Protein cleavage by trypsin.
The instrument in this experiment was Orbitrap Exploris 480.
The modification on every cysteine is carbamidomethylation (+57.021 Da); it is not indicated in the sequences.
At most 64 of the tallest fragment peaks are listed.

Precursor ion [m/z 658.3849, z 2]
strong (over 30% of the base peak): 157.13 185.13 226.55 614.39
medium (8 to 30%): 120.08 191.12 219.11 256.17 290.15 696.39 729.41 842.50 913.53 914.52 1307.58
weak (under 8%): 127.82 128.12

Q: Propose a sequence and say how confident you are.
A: ALAFAIDPSVIAK
Estimated probability: 99%
Competing matches: nothing close

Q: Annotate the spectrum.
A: 614.39 -> y6, 729.41 -> y7, 842.50 -> y8, 913.53 -> y9, 185.13 -> b2, 256.17 -> b3, 157.13 -> a2, 191.12 -> internal AF-CO, 219.11 -> internal AF, 290.15 -> internal AFA, 120.08 -> immonium F

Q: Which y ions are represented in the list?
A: y6, y7, y8 and y9.

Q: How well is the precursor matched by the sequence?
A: The mass error is +0.4 ppm, as the calculated m/z is 658.3846.

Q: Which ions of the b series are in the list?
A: b2 and b3.

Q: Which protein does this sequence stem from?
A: Peptide/nickel transport system substrate-binding protein (SAMN02745226_00400, A0A1M7S0J8), residues 299 to 311.